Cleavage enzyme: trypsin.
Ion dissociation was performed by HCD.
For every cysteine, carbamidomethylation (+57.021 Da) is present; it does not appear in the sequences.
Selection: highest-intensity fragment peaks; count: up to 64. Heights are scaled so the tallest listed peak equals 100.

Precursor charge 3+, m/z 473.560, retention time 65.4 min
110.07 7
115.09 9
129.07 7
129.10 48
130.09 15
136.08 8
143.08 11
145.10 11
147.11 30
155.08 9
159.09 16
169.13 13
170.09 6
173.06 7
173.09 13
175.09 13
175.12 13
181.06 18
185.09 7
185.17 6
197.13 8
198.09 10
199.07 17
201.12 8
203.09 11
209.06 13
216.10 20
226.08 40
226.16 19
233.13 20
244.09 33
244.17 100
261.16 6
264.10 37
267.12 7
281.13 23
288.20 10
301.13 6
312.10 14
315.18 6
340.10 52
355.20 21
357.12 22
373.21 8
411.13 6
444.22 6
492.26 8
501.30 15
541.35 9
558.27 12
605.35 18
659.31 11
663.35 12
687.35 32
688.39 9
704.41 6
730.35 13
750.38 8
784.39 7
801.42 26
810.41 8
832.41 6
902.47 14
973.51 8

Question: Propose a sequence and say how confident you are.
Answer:
#1 ENMAATNWKEPK | probable

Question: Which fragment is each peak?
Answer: 129.10 -> y1-H2O, 130.09 -> y1-NH3, 147.11 -> y1, 159.09 -> immonium W, 216.10 -> a2, 226.08 -> b2-H2O, 226.16 -> y2-H2O, 244.09 -> b2, 244.17 -> y2, 355.20 -> y3-H2O, 357.12 -> b3-H2O, 373.21 -> y3, 444.22 -> internal WKE, 501.30 -> y4, 558.27 -> internal NWKE, 784.39 -> y6-NH3, 801.42 -> y6, 902.47 -> y7, 973.51 -> y8

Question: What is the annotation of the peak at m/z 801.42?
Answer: The annotation at m/z 801.42 is y6, which stands for the last 6 residues (NWKEPK), charge 1+.